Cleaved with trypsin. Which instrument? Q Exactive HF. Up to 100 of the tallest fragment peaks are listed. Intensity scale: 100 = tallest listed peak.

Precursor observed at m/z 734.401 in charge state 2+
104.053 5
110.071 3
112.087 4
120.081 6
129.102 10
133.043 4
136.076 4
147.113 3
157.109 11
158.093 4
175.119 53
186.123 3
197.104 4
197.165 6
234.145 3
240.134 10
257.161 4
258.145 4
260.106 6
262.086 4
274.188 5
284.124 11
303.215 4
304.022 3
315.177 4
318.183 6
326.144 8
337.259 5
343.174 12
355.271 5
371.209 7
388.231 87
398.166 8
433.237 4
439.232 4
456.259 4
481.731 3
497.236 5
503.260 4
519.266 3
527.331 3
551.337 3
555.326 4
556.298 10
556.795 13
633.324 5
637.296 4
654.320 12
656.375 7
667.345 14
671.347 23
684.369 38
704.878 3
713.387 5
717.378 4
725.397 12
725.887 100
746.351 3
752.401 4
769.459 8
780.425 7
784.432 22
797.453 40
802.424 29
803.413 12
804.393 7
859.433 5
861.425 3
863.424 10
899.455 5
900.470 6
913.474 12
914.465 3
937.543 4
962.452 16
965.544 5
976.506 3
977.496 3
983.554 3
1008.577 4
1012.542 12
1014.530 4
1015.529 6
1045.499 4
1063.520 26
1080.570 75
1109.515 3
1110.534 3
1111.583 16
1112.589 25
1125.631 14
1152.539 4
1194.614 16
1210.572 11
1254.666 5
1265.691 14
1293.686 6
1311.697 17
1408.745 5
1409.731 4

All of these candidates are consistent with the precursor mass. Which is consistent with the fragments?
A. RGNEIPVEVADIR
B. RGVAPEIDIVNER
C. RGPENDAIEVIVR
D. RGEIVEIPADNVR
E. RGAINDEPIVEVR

Answer D: RGEIVEIPADNVR. Matched ions (b and y): 5 for A, 4 for B, 6 for C, 20 for D and 6 for E.

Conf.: 0.99
Peaks accounted for: 112.087: imm R-NH3 | 157.109: y1-H2O | 158.093: y1-NH3 | 175.119: y1 | 197.104: b2-NH3 | 257.161: y2-NH3 | 274.188: y2 | 284.124: internal PAD | 315.177: a3 | 326.144: b3-NH3 | 343.174: b3 | 371.209: y3-NH3 | 388.231: y3 | 398.166: internal PADN | 439.232: b4-NH3 | 456.259: b4 | 497.236: internal PADNV | 503.260: y4 | 527.331: a5 | 555.326: b5 | 654.320: y6-NH3 | 656.375: a6 | 667.345: b6-NH3 | 671.347: y6 | 684.369: b6 | 725.397: parent-H2O++ | 725.887: parent-NH3++ | 769.459: a7 | 780.425: b7-NH3 | 784.432: y7 | 797.453: b7 | 913.474: y8 | 937.543: a9 | 965.544: b9 | 1012.542: y9 | 1080.570: b10 | 1125.631: y10 | 1194.614: b11 | 1254.666: y11 | 1265.691: a12 | 1293.686: b12 | 1311.697: y12